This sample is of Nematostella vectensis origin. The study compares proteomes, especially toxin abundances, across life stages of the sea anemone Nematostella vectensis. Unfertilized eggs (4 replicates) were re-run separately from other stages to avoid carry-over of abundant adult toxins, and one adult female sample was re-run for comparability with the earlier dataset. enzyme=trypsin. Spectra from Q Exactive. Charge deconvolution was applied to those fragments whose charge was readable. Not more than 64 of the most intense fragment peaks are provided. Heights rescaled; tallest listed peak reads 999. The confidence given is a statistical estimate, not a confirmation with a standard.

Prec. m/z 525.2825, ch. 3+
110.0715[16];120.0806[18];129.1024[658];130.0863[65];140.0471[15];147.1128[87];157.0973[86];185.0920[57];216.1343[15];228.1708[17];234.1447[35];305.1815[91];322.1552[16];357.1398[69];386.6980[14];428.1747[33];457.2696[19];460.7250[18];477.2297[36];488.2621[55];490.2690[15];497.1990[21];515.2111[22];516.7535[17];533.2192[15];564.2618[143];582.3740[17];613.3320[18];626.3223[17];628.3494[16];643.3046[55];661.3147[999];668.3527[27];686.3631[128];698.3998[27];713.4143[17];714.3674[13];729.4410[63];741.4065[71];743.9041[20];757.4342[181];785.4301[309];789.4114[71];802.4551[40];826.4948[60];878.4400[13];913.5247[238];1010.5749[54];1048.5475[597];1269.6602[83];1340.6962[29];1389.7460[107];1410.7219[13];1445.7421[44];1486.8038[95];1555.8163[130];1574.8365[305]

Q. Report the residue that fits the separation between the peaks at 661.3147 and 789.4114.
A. It works out to 128.0967, which fits lysine (K) (residue mass 128.0950).

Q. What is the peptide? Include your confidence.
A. SPFRPTVKPSGDASK [firm, 99%]

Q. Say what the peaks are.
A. y(1) 147.1128; y(2) 234.1447; y(3) 305.1815; y(5) 477.2297; y(6) 564.2618; y(7) 661.3147; y(8) 789.4114; y(13) 1389.7460; y(14) 1486.8038; y(14)²⁺ 743.9041; b(2) 185.0920; b(4) 488.2621; b(6) 686.3631; b(7) 785.4301; b(8) 913.5247; b(8)²⁺ 457.2696; b(9) 1010.5749; b(12) 1269.6602; b(13) 1340.6962; b(14)²⁺ 714.3674; y(1)-H2O 129.1024; y(1)-NH3 130.0863; y(2)-H2O 216.1343; y(7)-H2O 643.3046; y(7)-H2O²⁺ 322.1552; y(8)-NH3²⁺ 386.6980; y(12)-NH3²⁺ 613.3320; b(6)-H2O 668.3527; b(12)-H2O²⁺ 626.3223; a(2) 157.0973; a(7) 757.4342; VK internal 228.1708; PSGD internal 357.1398; PSGDA internal 428.1747; PSGDAS internal 515.2111; PFRPTV internal 698.3998; imm(F) 120.0806

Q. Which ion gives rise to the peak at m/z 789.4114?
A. The peak at m/z 789.4114 is the ion y(8), which here means the last 8 residues (KPSGDASK), charge 1+.

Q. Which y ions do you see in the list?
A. y1, y2, y3, y5, y6, y7, y8, y13 and y14.